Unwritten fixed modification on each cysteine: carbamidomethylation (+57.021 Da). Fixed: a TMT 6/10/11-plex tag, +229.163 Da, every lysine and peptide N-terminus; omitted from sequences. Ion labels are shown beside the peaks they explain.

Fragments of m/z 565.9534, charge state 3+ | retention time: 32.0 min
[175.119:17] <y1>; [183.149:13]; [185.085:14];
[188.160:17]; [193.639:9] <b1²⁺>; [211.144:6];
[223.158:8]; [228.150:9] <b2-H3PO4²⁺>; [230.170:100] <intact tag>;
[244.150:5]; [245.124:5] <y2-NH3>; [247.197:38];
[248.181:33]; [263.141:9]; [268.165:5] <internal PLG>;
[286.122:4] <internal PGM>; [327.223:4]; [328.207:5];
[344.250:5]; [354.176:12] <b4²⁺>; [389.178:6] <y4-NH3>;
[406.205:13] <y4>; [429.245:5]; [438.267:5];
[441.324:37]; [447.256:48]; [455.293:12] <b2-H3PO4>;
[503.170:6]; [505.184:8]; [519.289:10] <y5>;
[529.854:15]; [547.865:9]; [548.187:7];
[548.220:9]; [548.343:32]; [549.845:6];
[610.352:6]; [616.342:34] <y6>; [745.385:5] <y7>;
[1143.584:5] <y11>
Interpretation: RS(ph)PGMLEPLGSSR
Match probability: 0.99
Also possible: -
PTMs: phosphorylation on S2
Theoretical neutral mass: 1694.8378 Da
Matched intensity: 41%
Cleavages seen: 8 of 12
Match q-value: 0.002
Protein's organism: Homo sapiens
Order not fixed by the main ion series: P3-G4, M5-L6, G10-S12

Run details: Sample: Homo sapiens. Sample conditions: strain: SGBS; material: preadipocyte cells; extract: TiO2-enriched phosphopeptides; multiplexed conditions: control and GPR146 knockdown, 3 replicates each. Proteolysis: trypsin. Measured on Orbitrap Fusion Lumos (HCD).